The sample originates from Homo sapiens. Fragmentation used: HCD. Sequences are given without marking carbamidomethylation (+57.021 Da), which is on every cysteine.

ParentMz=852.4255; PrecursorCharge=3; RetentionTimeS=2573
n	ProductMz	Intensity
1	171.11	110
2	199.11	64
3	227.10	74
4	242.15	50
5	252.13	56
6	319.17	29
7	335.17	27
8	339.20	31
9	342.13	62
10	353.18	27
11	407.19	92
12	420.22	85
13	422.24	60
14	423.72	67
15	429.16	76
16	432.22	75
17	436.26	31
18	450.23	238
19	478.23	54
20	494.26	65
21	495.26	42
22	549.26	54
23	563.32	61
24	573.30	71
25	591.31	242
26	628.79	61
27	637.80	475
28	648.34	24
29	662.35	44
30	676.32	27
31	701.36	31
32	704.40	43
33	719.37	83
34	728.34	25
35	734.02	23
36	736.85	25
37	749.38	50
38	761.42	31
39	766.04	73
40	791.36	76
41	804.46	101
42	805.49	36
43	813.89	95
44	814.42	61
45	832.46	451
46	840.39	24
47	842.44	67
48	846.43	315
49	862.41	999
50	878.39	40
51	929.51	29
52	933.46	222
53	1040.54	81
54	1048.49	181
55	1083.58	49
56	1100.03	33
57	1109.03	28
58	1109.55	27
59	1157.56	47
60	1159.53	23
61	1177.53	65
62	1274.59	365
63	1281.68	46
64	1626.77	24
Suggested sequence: LGAPPPDALPPGPTPEDSPSLETGSR (99%)
Modified residues: none
Chemical formula: C111H175N29O40
Calculated mass: 2554.2551 Da
Precursor error: -0.2 ppm
Matched intensity: 85%
Cleavages seen: 19 of 25
Organism: Homo sapiens
Identified fragments:
319.17: y3
420.22: y4
549.26: y5
662.35: y6
749.38: y7
846.43: y8
423.72: y8^2
933.46: y9
1048.49: y10
1177.53: y11
1274.59: y12
637.80: y12^2
736.85: y14^2
1626.77: y16
813.89: y16^2
862.41: y17^2
1109.03: y22^2
1157.56: y23^2
171.11: b2
242.15: b3
339.20: b4
436.26: b5
648.34: b7
719.37: b8
832.46: b9
929.51: b10
1083.58: b12
1281.68: b14
1159.53: y11-18
628.79: y12-18^2
1100.03: y22-18^2
701.36: b8-18
804.46: a9
199.11: internal PT
227.10: internal PE
252.13: internal PPG
342.13: internal PED
353.18: internal PGPT
407.19: internal PPPD
429.16: internal PEDS
450.23: internal PPGPT
478.23: internal PPPDA
494.26: internal PPDAL
591.31: internal PPPDAL